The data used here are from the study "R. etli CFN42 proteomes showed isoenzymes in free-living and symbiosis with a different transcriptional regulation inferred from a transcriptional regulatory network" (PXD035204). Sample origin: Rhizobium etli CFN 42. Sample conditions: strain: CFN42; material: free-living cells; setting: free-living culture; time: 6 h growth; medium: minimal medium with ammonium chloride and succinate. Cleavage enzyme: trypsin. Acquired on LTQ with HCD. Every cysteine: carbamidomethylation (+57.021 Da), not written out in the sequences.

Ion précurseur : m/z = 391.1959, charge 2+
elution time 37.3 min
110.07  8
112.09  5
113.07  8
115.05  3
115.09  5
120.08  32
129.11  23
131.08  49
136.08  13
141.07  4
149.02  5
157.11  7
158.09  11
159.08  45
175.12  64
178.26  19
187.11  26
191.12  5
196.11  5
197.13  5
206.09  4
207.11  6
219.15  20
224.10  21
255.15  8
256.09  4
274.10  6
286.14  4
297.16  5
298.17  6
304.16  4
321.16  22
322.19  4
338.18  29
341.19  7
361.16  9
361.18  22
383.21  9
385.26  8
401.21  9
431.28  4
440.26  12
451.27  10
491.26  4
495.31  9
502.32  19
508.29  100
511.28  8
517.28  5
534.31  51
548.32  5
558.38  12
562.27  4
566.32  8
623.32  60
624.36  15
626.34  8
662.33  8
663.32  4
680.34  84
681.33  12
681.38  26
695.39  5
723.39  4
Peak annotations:
- 112.09: imm R-NH3
- 131.08: a2
- 136.08: imm Y
- 141.07: b2-H2O
- 157.11: y1-H2O
- 158.09: y1-NH3
- 159.08: b2
- 175.12: y1
- 256.09: b3-H2O
- 274.10: b3
- 286.14: DGL internal
- 321.16: y2-NH3
- 338.18: y2
- 451.27: y3
- 491.26: y4-NH3
- 508.29: y4
- 623.32: y5
- 662.33: y6-H2O
- 680.34: y6
Proposed peptide: TGDGLYR
How sure: 0.99
Other candidates: none close
Modifications: none | Molecular formula: C33H52N10O12 | Calculated monoisotopic mass: 780.3766 Da | Explained intensity: 52% | Bonds covered: 6 of 6 | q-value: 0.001 | From protein: Small-conductance mechanosensitive channel (RHE_CH01401, Q2KAD2) | Location: 157-163 | Taxon: Rhizobium etli